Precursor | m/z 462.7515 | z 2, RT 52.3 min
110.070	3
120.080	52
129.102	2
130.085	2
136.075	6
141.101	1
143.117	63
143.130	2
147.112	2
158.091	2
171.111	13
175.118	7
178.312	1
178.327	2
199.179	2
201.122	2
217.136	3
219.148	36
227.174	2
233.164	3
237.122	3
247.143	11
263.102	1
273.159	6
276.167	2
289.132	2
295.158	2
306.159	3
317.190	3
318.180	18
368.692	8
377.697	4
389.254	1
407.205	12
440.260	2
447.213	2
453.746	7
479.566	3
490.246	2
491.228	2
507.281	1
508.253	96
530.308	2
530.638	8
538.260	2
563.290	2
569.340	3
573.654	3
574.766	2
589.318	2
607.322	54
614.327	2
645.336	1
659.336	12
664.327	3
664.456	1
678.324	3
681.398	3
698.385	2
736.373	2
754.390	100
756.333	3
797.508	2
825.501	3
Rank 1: GIFVTTMR, probability 0.99
Mods: none
Precursor mass error: -1.5 ppm
Bond coverage: 6 of 7
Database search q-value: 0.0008
Residues the ladder does not order: G1-I2
Fragment assignments:
754.390,y6
508.253,y4
143.117,a2
607.322,y5
120.080,imm F
219.148,internal FV-CO
318.180,b3
171.111,b2
407.205,y3
247.143,internal FV
368.692,y6-H2O++
453.746,parent-H2O++
175.118,y1
377.697,y6++
306.159,y2
589.318,y5-H2O
736.373,y6-H2O
289.132,y2-NH3
491.228,y4-NH3
201.122,internal VT
158.091,y1-NH3
295.158,y5-H2O++
490.246,y4-H2O

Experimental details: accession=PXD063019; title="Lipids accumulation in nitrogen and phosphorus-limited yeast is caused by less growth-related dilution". Organisms in this study: Yarrowia lipolytica and Rhodotorula toruloides. Sample conditions: strain: IFO0880; material: cells; method: label-free data-dependent acquisition, Orbitrap Fusion Lumos. Proteolytic enzyme: trypsin. The technique used to fragment the peptides was HCD.